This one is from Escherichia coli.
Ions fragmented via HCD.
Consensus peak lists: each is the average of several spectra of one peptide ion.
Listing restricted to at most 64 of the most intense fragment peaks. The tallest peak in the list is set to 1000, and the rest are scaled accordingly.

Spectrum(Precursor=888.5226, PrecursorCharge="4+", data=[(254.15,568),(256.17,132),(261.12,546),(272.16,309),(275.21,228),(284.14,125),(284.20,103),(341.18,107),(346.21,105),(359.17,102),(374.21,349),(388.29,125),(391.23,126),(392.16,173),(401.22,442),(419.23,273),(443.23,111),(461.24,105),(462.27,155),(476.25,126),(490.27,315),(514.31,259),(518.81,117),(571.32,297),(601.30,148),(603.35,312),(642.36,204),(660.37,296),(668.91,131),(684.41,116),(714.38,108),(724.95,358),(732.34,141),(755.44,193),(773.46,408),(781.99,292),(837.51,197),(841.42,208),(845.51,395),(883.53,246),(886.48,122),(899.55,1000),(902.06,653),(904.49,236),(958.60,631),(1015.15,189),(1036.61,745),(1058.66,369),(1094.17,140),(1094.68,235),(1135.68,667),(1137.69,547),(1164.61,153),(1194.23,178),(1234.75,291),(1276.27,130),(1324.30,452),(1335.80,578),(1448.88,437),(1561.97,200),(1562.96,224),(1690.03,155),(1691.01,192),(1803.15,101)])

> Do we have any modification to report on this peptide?
No reportable modification.

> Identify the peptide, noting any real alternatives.
ASIFALGIMPYISASIIIQLLTVVHPTLAEIKK
Confidence: 0.99

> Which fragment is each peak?
* 275.21 = y_2
* 388.29 = y_3
* 899.55 = y_8
* 1036.61 = y_9
* 518.81 = y_9++
* 346.21 = y_9+++
* 1135.68 = y_10
* 1234.75 = y_11
* 1335.80 = y_12
* 1448.88 = y_13
* 724.95 = y_13++
* 1561.97 = y_14
* 1690.03 = y_15
* 845.51 = y_15++
* 902.06 = y_16++
* 958.60 = y_17++
* 1015.15 = y_18++
* 1058.66 = y_19++
* 1094.17 = y_20++
* 1137.69 = y_21++
* 1194.23 = y_22++
* 1324.30 = y_24++
* 272.16 = b_3
* 419.23 = b_4
* 490.27 = b_5
* 603.35 = b_6
* 660.37 = b_7
* 773.46 = b_8
* 904.49 = b_9
* 1164.61 = b_11
* 254.15 = b_3-H2O
* 401.22 = b_4-H2O
* 642.36 = b_7-H2O
* 755.44 = b_8-H2O
* 886.48 = b_9-H2O
* 391.23 = a_4
* 462.27 = a_5
* 261.12 = PY internal
* 284.20 = LGI internal
* 374.21 = PYI internal
* 392.16 = MPY internal
* 461.24 = PYIS internal
* 1094.68 = y_20++ isotope
* 1562.96 = y_14 isotope
* 1691.01 = y_15 isotope

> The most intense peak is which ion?
m/z 899.55 represents y_8, namely the last 8 residues (PTLAEIKK), charge 1+.

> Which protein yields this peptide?
Protein translocase subunit SecY (secY, P0AGA2), residues 75 to 107.

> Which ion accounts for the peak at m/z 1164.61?
At m/z 1164.61 the ion is b_11, which denotes the first 11 residues (ASIFALGIMPY), charge 1+.

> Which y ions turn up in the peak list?
y2, y3, y8, y9, y10, y11, y12, y13, y14, y15, y16, y17, y18, y19, y20, y21, y22 and y24.